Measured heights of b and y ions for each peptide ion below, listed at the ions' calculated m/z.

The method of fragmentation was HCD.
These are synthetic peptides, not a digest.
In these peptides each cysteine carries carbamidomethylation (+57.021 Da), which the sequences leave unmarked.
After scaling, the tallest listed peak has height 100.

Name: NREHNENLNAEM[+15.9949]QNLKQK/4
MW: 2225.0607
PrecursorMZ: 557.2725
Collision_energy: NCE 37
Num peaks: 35
147.113 22 y1
269.130 23 b4^2
271.151 6 b2
275.171 19 y2
326.152 63 b5^2
379.730 2 y6^2
390.673 45 b6^2
398.187 3 b10^3
400.194 15 b3
403.266 17 y3
447.694 100 b7^2
453.247 4 y7^2
504.236 41 b8^2
516.350 14 y4
517.769 4 y8^2
537.253 63 b4
561.258 59 b9^2
596.776 41 b10^2
610.309 4 y10^2
630.393 17 y5
651.296 13 b5
661.298 18 b11^2
734.815 3 b12^2
758.452 9 y6
780.338 11 b6
845.415 2 y14^2
894.381 15 b7
905.487 9 y7
912.408 2 b15^2
976.456 3 b16^2
1007.465 5 b8
1034.530 3 y8
1105.567 4 y9
1121.508 3 b9
1219.610 2 y10

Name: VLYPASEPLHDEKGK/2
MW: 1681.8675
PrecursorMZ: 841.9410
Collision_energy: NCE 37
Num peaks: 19
147.113 9 y1
204.134 22 y2
213.160 79 b2
332.229 12 y3
376.223 3 b3
461.272 15 y4
462.251 5 y8^2
570.288 4 y10^2
576.299 19 y5
605.807 11 y11^2
654.333 52 y12^2
713.358 34 y6
735.865 16 y13^2
826.442 11 y7
923.495 100 y8
1052.537 11 y9
1139.569 29 y10
1210.606 22 y11
1307.659 54 y12

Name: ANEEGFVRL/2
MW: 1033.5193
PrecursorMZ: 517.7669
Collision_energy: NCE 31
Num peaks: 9
132.102 19 y1
186.087 38 b2
288.203 18 y2
315.130 10 b3
387.271 24 y3
534.340 12 y4
591.361 100 y5
720.404 52 y6
849.446 62 y7

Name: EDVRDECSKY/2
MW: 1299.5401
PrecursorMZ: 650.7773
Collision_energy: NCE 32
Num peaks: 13
182.081 22 y1
245.077 18 b2
310.176 28 y2
397.208 10 y3
500.246 27 b4
528.743 100 y8^2
560.240 14 b9^2
615.273 15 b5
744.316 40 b6
801.308 6 y6
904.346 53 b7
991.379 83 b8
1119.474 18 b9

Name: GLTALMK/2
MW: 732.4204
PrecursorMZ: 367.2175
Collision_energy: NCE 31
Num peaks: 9
147.113 57 y1
171.113 35 b2
272.160 5 b3
278.153 100 y2
282.165 1 y5^2
343.198 1 b4
391.237 48 y3
462.274 37 y4
563.322 93 y5